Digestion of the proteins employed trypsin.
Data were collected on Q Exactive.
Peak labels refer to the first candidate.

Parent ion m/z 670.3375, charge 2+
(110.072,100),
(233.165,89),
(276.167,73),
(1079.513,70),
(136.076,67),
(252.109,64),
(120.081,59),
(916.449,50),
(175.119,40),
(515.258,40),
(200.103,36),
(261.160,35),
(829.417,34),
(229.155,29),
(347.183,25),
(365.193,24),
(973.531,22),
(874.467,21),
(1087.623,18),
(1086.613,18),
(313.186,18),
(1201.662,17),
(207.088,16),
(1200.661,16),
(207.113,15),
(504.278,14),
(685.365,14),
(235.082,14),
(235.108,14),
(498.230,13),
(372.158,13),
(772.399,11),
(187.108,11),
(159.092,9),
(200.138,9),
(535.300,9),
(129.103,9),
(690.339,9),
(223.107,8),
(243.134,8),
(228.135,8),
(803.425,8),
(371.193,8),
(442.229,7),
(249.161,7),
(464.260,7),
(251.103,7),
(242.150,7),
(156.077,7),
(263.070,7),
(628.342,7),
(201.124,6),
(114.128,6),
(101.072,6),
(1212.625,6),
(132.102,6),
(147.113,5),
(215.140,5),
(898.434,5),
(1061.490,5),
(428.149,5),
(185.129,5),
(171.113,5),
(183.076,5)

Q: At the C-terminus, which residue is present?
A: R (arginine).

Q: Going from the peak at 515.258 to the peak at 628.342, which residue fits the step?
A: A gap of 113.084 fits leucine or isoleucine (L/I), residue mass 113.084.

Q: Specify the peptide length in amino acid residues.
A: 12 residues.

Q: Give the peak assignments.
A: 175.119 [y_1 +R] | 515.258 [y_4 +PQD] | 628.342 [y_5 +L] | 685.365 [y_6 +G] | 772.399 [y_7 +S] | 829.417 [y_8 +G] | 916.449 [y_9 +S] | 1079.513 [y_10 +Y] | 261.160 [b_2 +FI] | 498.230 [y_4-NH3] | 898.434 [y_9-H2O] | 233.165 [a_2] | 171.113 [internal-GL] | 223.107 [internal-YS-CO] | 251.103 [internal-YS] | 101.072 [Imm-Q] | 120.081 [Imm-F] | 136.076 [Imm-Y]

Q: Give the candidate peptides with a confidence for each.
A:
  FIYSGSGLPQDR (prob. 99%)

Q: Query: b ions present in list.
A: b2.

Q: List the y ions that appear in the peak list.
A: y1, y4, y5, y6, y7, y8, y9 and y10.